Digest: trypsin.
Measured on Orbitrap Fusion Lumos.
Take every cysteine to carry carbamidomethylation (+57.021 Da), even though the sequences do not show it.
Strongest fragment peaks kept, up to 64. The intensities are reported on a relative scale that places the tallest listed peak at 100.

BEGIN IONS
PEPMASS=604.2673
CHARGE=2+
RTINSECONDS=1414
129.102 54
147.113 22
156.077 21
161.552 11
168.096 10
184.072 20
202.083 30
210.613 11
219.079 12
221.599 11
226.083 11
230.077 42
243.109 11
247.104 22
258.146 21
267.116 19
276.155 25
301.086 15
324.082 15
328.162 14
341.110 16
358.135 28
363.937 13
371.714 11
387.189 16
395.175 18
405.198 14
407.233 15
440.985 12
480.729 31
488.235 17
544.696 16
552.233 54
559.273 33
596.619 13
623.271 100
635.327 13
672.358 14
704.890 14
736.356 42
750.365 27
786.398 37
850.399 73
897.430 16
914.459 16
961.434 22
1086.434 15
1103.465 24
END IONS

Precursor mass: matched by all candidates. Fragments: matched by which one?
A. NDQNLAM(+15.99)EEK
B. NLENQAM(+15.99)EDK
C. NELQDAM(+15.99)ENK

Choice A (NDQNLAM(+15.99)EEK). Matched b and y ions per candidate: 9 for A, 1 for B and 1 for C.

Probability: 0.99
Annotation:
129.102: y1-H2O
147.113: y1
202.083: a2
219.079: int(AM(+15.99))
230.077: b2
243.109: int(QN)
258.146: y2-H2O
276.155: y2
341.110: b3-NH3
358.135: b3
387.189: y3-H2O
405.198: y3
480.729: y8-H2O(2+)
488.235: y4-CH4SO
552.233: y4
559.273: y5-CH4SO
623.271: y5
672.358: y6-CH4SO
736.356: y6
786.398: y7-CH4SO
850.399: y7
914.459: y8-CH4SO
961.434: y8-NH3